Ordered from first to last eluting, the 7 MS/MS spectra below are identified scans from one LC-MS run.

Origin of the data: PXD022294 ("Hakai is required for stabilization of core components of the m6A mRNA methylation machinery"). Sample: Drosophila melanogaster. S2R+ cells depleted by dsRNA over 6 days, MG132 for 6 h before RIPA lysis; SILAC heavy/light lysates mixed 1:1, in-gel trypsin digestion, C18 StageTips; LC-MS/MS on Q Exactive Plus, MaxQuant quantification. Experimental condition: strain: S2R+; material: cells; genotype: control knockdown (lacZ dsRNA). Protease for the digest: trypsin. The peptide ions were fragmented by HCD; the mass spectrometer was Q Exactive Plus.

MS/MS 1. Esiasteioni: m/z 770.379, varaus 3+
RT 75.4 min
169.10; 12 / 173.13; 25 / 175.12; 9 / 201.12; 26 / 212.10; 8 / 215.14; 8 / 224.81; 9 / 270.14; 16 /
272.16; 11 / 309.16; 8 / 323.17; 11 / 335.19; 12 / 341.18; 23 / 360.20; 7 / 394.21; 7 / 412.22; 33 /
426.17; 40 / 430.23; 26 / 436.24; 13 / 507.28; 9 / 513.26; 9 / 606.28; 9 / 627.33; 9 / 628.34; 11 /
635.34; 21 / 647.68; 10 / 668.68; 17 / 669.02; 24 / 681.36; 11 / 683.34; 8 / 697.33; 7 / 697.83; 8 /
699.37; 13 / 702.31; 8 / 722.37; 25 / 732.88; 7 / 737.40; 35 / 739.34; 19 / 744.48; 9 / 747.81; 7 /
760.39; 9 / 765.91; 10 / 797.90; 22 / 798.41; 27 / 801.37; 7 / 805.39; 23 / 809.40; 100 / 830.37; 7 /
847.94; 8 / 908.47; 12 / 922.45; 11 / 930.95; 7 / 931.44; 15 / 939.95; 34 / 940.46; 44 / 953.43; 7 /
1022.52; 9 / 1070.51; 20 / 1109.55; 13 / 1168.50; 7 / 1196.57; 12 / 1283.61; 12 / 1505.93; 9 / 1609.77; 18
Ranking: {"SLASAPATPTQSSSNVSSGAATTSK selected as M+1": "very strong, 99%"}
PTMs: none
Monoisotopic mass: 2307.1190 Da
Matched intensity: 58%
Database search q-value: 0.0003
Measured neutral mass: 2308.115 Da (M+1 peak)
Residues the ladder does not order: S1-L2, S4-A5, P6-T8, P9-Q11, G19-A20, T23-K25
Fragment matches:
335.19	y3
436.24	y4
507.28	y5
635.34	y7
722.37	y8
809.40	y9
908.47	y10
1022.52	y11
1109.55	y12
1196.57	y13
1283.61	y14
1609.77	y17
805.39	y17^2
939.95	y20^2
201.12	b2
272.16	b3
430.23	b5
699.37	b8
697.33	y15-18^2
930.95	y20-18^2
931.44	y20-17^2
341.18	b4-18
412.22	b5-18
681.36	b8-18
173.13	a2
169.10	int. AP
270.14	int. PAT
697.83	y15-18^2 isotope
940.46	y20^2 isotope

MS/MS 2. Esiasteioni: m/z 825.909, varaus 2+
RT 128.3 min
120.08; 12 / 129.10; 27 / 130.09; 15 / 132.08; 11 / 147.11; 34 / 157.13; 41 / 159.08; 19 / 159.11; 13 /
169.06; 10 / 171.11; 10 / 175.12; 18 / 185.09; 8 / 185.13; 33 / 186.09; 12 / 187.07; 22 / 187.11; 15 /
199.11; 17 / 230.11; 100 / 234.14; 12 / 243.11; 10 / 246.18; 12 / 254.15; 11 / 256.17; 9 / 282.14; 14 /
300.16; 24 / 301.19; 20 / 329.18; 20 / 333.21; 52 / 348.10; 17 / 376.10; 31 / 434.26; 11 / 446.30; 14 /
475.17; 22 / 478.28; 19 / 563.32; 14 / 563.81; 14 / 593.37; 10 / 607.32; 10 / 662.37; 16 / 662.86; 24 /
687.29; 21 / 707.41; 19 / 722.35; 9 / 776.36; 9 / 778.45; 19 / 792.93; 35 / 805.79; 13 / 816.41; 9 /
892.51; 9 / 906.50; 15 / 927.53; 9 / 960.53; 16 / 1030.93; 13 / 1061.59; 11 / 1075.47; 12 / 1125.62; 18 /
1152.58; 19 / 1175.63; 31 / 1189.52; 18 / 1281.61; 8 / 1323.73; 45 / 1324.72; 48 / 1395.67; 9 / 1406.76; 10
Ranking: {"M[Oxidation]C[Nethylmaleimide]VNTGTLNDTLVK selected as M+1": "strong, 90%"}
PTMs: oxidation on M1 and N-ethylmaleimide on C2
Monoisotopic mass: 1648.7800 Da
Matched intensity: 18%
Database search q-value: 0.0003
Measured neutral mass: 1649.803 Da (M+1 peak)
Residues the ladder does not order: M1-C2, G6-L12
Fragment matches:
147.11	y1
246.18	y2
960.53	y9
1061.59	y10
1175.63	y11
376.10	b2
475.17	b3
129.10	y1-18
130.09	y1-17
348.10	a2

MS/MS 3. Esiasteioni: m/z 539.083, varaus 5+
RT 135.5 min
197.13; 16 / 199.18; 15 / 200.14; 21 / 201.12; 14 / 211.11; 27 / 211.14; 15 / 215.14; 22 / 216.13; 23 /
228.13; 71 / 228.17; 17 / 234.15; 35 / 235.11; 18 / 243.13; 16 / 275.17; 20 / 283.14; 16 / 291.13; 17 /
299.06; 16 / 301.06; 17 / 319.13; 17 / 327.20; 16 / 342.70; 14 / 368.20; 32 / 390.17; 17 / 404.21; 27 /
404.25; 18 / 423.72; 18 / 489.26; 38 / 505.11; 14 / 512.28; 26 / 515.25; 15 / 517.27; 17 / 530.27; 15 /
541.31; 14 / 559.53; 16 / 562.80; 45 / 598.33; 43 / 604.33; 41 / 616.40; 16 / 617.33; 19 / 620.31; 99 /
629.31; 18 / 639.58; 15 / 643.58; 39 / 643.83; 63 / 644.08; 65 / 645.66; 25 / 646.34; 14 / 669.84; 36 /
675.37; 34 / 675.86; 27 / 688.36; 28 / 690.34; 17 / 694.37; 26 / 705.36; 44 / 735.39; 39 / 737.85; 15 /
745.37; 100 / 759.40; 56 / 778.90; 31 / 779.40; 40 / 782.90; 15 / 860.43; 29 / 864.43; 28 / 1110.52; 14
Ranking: {"VQVKPSDSKYFAVDFIEHGHGLSK selected as M+3": "very strong, 99%"}
PTMs: none
Monoisotopic mass: 2687.3708 Da
Matched intensity: 56%
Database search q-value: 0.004
Measured neutral mass: 2690.379 Da (M+3 peak)
Residues the ladder does not order: V1-Q2, P5-D7, S8-K9, G21-L22, S23-K24
Fragment matches:
234.15	y2
404.25	y4
541.31	y5
598.33	y6
735.39	y7
368.20	y7^2
864.43	y8
489.26	y9^2
562.80	y10^2
620.31	y11^2
669.84	y12^2
705.36	y13^2
778.90	y14^2
860.43	y15^2
645.66	y17^3
745.37	y20^3
228.13	b2
327.20	b3
675.86	b12^2
782.90	b14^2
216.13	y2-18
423.72	y8-18^2
211.11	b2-17
200.14	a2
201.12	int. LS
215.14	int. IE-28
228.17	int. VK
243.13	int. IE
515.25	int. PSDSK
779.40	y14^2 isotope

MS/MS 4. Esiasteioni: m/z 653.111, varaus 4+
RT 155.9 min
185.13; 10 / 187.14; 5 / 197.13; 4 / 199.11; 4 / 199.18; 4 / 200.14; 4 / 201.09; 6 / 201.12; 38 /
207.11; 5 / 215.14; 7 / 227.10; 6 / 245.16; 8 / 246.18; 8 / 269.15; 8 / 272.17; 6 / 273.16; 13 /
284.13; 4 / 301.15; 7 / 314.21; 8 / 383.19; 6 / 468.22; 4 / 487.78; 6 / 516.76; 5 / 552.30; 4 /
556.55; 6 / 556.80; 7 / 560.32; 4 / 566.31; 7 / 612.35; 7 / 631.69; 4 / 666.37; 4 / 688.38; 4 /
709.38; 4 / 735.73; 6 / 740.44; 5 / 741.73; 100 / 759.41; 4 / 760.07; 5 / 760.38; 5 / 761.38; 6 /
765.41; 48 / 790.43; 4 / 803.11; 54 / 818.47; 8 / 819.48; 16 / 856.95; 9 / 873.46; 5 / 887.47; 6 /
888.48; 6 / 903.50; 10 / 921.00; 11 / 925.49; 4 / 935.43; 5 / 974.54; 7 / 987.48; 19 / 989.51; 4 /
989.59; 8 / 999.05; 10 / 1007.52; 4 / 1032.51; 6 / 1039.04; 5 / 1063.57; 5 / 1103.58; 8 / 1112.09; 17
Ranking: {"SIIAPEGVKGYIYLEAYKQTHVK selected as M+2": "very strong, 99%"}
PTMs: none
Monoisotopic mass: 2606.4108 Da
Matched intensity: 63%
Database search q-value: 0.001
Measured neutral mass: 2608.415 Da (M+2 peak)
Residues the ladder does not order: S1-I2, G7-V8, G10-L14, Q19-H21, V22-K23
Fragment matches:
246.18	y2
612.35	y5
740.44	y6
903.50	y7
974.54	y8
487.78	y8^2
1103.58	y9
552.30	y9^2
856.95	y14^2
921.00	y15^2
999.05	y17^2
666.37	y17^3
1063.57	y18^2
709.38	y18^3
1112.09	y19^2
741.73	y19^3
765.41	y20^3
803.11	y21^3
201.12	b2
314.21	b3
925.49	b17-18^2
185.13	int. IA
199.11	int. PE-28
201.09	int. EA
227.10	int. PE
284.13	int. PEG
383.19	int. PEGV

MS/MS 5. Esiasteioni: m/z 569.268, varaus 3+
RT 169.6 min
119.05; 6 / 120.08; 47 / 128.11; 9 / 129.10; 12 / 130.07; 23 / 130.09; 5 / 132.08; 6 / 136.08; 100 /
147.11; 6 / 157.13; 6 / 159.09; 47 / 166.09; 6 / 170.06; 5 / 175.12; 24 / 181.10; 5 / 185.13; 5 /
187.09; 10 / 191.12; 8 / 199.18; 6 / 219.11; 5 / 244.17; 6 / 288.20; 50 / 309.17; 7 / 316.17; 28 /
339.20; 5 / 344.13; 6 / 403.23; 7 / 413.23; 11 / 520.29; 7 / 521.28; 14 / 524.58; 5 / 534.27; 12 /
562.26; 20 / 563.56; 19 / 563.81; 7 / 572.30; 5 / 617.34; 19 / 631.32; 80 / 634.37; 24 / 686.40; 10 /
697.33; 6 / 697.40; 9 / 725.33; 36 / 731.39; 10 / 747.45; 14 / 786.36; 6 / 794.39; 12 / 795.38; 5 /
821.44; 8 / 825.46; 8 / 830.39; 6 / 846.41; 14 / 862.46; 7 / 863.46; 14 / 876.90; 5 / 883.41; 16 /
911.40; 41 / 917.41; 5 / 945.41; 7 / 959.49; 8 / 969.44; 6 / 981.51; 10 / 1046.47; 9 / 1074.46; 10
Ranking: {"REFEYWYPMDLR selected as M+1": "very strong, 99%"}
PTMs: none
Monoisotopic mass: 1703.7766 Da
Matched intensity: 57%
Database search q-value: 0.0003
Measured neutral mass: 1704.782 Da (M+1 peak)
Residues the ladder does not order: R1-E4
Fragment matches:
175.12	y1
288.20	y2
403.23	y3
534.27	y4
631.32	y5
316.17	y5^2
794.39	y6
562.26	b4
725.33	b5
911.40	b6
1074.46	b7
697.33	a5
883.41	a6
344.13	int. PMD
120.08	immonium F
136.08	immonium Y
159.09	immonium W

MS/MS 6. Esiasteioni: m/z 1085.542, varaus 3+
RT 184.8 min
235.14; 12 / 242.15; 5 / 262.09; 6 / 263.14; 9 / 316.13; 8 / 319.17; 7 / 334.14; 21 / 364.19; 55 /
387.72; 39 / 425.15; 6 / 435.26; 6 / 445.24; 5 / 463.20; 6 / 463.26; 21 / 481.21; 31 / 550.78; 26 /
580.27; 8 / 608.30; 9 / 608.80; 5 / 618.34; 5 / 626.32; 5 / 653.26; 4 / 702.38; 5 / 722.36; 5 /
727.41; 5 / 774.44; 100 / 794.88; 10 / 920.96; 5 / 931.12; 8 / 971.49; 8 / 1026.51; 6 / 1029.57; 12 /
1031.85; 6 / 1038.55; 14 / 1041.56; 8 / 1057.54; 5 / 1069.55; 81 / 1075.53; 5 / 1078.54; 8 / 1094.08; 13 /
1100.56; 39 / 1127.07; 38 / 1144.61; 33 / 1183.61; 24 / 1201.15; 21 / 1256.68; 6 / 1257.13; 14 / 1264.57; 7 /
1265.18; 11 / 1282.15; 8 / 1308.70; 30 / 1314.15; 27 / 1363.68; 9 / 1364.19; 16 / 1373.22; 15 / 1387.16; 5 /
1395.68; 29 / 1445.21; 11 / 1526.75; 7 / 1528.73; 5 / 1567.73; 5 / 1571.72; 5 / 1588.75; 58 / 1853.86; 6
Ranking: {"TVYVYNM[Oxidation]IDPVTGEIVQVDPNDPRFAGAR selected as M+2": "very strong, 99%"}
PTMs: oxidation on M7
Monoisotopic mass: 3251.5921 Da
Matched intensity: 59%
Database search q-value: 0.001
Measured neutral mass: 3253.604 Da (M+2 peak)
Residues the ladder does not order: T1-V2, P10-V11, T12-D19, P20-D22, P23-R29
Fragment matches:
774.44	y7
387.72	y7^2
1100.56	y10
550.78	y10^2
971.49	y18^2
1069.55	y20^2
1127.07	y21^2
1183.61	y22^2
1257.13	y23^2
1314.15	y24^2
1395.68	y25^2
1445.21	y26^2
1526.75	y27^2
364.19	b3
463.26	b4
626.32	b5
1282.15	y24-64^2
1363.68	y25-64^2
1387.16	y25-17^2
722.36	b6-18
435.26	a4
235.14	int. VY-28
262.09	int. NM[Oxidation]
263.14	int. VY
425.15	int. YNM[Oxidation]
1364.19	y25-64^2 isotope

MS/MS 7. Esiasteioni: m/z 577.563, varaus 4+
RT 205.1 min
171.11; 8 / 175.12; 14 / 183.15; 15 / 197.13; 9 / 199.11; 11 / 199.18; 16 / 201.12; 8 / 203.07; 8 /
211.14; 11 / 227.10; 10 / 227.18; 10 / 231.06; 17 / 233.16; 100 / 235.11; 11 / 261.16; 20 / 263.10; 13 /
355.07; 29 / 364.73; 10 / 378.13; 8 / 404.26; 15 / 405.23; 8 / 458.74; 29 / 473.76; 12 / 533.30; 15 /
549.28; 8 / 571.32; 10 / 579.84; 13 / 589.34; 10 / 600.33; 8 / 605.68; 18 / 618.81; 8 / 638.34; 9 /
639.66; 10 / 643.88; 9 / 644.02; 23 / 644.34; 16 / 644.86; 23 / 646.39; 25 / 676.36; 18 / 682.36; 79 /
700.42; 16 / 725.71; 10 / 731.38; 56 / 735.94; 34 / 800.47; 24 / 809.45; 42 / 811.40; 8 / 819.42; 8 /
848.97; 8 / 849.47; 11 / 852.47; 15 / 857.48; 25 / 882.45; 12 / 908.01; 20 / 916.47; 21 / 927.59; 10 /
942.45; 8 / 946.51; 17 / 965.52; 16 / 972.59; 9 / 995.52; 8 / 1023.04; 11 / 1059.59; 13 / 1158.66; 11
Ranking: {"LFDDTNEALKVLHYLETRK selected as M+2": "very strong, 99%"}
PTMs: none
Monoisotopic mass: 2304.2114 Da
Matched intensity: 64%
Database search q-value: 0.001
Measured neutral mass: 2306.223 Da (M+2 peak)
Residues the ladder does not order: T17-K19
Fragment matches:
404.26	y3
533.30	y4
646.39	y5
809.45	y6
405.23	y6^2
946.51	y7
473.76	y7^2
1059.59	y8
1158.66	y9
579.84	y9^2
643.88	y10^2
700.42	y11^2
735.94	y12^2
800.47	y13^2
857.48	y14^2
908.01	y15^2
605.68	y15^3
965.52	y16^2
644.02	y16^3
1023.04	y17^2
682.36	y17^3
731.38	y18^3
261.16	b2
571.32	y9-17^2
848.97	y14-17^2
233.16	a2
203.07	int. DD-28
231.06	int. DD
235.11	int. FD-28
263.10	int. FD
378.13	int. FDD
849.47	y14-17^2 isotope